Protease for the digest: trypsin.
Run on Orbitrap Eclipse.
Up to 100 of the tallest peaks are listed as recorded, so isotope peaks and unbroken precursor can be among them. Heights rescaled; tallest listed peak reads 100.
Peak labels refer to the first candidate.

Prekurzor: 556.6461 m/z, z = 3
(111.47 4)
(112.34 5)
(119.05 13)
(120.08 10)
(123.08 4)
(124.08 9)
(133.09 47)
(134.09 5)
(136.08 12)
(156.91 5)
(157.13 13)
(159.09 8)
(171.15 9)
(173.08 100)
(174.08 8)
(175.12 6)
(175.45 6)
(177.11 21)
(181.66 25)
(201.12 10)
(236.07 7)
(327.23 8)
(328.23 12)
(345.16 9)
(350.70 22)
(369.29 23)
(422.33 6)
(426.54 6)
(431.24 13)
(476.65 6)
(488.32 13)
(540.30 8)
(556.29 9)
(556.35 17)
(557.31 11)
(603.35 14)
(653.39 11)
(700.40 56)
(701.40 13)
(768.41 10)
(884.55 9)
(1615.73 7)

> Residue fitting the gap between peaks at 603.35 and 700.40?
Between the peaks lies a gap of 97.05, matching proline (P), for which the residue mass is 97.05.

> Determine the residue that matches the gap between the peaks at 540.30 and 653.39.
Between the peaks lies a gap of 113.09, matching leucine or isoleucine (L/I), for which the residue mass is 113.08.

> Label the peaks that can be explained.
175.12: y1+ +R, 488.32: y4+ +SLL, 603.35: y5+ +D, 700.40: y6+ +P, 350.70: y6++, 540.30: b5+, 653.39: b6+ +L, 768.41: b7+ +D, 701.40: y6+ isotope

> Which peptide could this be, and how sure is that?
SPLELLDTVPDSLLR - 98%

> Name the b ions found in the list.
b5, b6 and b7.

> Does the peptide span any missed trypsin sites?
No missed sites.

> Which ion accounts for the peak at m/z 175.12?
The ion y1+ accounts for m/z 175.12: the last residue (R), charge 1+.